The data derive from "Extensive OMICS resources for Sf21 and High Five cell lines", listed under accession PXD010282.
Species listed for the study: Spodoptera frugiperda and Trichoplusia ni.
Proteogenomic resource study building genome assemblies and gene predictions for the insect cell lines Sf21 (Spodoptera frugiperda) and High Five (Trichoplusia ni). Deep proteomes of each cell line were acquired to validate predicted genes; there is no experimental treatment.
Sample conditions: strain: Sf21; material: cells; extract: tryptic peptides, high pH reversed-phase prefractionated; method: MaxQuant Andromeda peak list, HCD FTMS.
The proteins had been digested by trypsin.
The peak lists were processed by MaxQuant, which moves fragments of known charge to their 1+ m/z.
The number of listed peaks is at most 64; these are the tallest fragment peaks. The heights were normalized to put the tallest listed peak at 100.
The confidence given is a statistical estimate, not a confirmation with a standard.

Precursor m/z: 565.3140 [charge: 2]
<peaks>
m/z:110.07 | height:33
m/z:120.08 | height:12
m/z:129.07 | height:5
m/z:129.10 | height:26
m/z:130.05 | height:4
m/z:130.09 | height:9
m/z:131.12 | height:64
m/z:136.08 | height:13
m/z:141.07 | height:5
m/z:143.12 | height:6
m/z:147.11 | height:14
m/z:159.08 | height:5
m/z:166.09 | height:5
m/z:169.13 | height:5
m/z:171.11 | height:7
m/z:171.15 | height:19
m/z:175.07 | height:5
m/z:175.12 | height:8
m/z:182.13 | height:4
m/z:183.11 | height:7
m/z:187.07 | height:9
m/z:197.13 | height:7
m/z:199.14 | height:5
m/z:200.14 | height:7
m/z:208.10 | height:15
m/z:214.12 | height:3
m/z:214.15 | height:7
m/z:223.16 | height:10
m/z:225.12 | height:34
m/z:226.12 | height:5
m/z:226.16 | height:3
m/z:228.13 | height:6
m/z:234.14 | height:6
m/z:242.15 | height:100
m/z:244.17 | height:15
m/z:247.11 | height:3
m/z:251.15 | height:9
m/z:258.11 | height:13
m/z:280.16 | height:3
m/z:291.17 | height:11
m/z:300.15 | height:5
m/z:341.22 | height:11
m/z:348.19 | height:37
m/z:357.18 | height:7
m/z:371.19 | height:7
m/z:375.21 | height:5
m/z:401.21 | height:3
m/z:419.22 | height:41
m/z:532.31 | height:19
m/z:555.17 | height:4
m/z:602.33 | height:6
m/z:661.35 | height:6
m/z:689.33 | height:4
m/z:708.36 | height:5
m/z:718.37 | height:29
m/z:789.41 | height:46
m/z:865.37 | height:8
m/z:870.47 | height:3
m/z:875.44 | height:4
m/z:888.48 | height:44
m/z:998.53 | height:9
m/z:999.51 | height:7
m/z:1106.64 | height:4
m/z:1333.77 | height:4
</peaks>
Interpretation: LQVAGEIAGGSK - 99%
Formula: C48H84N14O17
Precursor mass error: -0.4 ppm
Share of listed intensity explained: 64%
Cleavages seen: 10 of 11
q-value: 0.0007
Protein: Calcium-binding mitochondrial carrier protein Aralar1 isoform X1 (LOC118268110, A0A9R0D309)
Taxon: Spodoptera frugiperda
Precursor neutral mass: 1128.613 Da
Annotation: 147.11 y1+, 234.14 y2+, 291.17 y3+, 348.19 y4+, 419.22 y5+, 532.31 y6+, 661.35 y7+, 718.37 y8+, 789.41 y9+, 888.48 y10+, 242.15 b2+, 341.22 b3+, 129.10 y1-H2O+, 130.09 y1-NH3+, 401.21 y5-H2O+, 870.47 y10-H2O+, 998.53 y11-H2O+, 999.51 y11-NH3+, 225.12 b2-NH3+, 214.15 a2+, 129.07 AG internal, 143.12 VA-CO internal, 159.08 GE-CO internal, 171.11 VA internal, 187.07 GE internal, 200.14 QV-CO internal, 228.13 QV internal, 258.11 AGE internal, 300.15 GEI internal, 357.18 VAGE internal, 371.19 AGEI internal